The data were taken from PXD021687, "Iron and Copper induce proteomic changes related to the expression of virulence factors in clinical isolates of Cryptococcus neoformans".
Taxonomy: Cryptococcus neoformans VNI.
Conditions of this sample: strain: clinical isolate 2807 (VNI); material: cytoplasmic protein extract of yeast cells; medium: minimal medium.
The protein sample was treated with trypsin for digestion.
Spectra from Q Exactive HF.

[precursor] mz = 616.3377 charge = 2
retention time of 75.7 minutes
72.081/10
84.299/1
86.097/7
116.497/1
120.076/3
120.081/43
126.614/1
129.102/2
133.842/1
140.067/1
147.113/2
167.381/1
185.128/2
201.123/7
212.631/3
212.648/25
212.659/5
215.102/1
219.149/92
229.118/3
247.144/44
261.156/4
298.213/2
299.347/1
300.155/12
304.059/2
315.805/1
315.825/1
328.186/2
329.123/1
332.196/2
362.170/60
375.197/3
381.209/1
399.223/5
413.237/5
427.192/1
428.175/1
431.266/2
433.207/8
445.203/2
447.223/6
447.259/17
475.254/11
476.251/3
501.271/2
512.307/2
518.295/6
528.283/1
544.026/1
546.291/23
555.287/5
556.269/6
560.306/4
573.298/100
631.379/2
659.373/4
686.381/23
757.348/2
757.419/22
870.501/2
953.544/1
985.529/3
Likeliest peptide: FVDIAIPTNNK - 99%
Modified residues: none
Calculated monoisotopic mass: 1230.6608 Da
Explained intensity: 86%
Cleavages seen: 8 of 10
From protein: Small ribosomal subunit protein uS2 (RPS0, J9VYP1)
Protein's organism: Cryptococcus neoformans
Neutral mass: 1230.661 Da
Stretches of unproven order: F1-V2, P7-T8
Peak annotations: immonium V at 72.081 | immonium L/I at 86.097 | immonium F at 120.081 | y1-18 at 129.102 | y1 at 147.113 | internal-IA at 185.128 | internal-DI-28 at 201.123 | internal-VD at 215.102 | a2 at 219.149 | internal-DI at 229.118 | b2 at 247.144 | y2 at 261.156 | internal-IAI at 298.213 | internal-DIA at 300.155 | internal-VDI at 328.186 | b3 at 362.170 | y3 at 375.197 | internal-VDIA at 399.223 | internal-DIAI at 413.237 | internal-PTNN at 427.192 | a4 at 447.259 | b4 at 475.254 | a5 at 518.295 | b5-18 at 528.283 | b5 at 546.291 | y5-18 at 555.287 | y5-17 at 556.269 | y5 at 573.298 | a6 at 631.379 | b6 at 659.373 | y6 at 686.381 | y7 at 757.419 | y8 at 870.501 | y9 at 985.529